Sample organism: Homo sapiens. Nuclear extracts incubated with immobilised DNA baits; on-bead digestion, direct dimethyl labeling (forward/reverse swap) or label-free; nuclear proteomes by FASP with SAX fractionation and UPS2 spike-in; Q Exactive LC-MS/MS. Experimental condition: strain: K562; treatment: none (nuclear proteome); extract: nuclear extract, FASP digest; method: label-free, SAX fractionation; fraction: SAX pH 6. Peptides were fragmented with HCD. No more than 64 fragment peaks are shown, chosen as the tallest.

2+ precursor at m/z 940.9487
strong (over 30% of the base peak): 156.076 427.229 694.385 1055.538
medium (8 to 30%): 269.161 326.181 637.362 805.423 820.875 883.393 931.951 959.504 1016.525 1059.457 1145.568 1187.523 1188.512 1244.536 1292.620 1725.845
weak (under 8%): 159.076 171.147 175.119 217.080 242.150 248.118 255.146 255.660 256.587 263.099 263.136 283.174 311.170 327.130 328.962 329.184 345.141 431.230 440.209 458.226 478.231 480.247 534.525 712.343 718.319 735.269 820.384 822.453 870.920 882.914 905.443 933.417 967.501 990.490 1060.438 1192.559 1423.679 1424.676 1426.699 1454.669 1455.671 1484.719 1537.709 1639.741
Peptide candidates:
#1 AGISEMFEGHQGPITGIH	99%
PTMs: none | Elemental formula: C82H125N23O26S | Share of listed intensity explained: 71% | Bonds covered: 15 of 17 | Organism: Homo sapiens | Measured neutral mass: 1879.883 Da
Interpreted peaks: 156.08 y1, 159.08 int TG, 217.08 int SE, 242.15 b3, 269.16 y2, 311.17 b4-H2O, 326.18 y3, 329.18 b4, 427.23 y4, 440.21 b5-H2O, 458.23 b5, 637.36 y6, 694.39 y7, 712.34 y13^2+, 718.32 b7-H2O, 805.42 y8-NH3, 820.38 y15^2+, 822.45 y8, 905.44 y17^2+, 931.95 p-H2O^2+, 959.50 y9, 1016.53 y10, 1059.46 b10, 1145.57 y11, 1187.52 b11, 1244.54 b12, 1292.62 y12, 1423.68 y13, 1424.68 y13 isotope, 1454.67 b14, 1455.67 b14 isotope, 1537.71 b15-H2O, 1639.74 y15, 1725.85 b17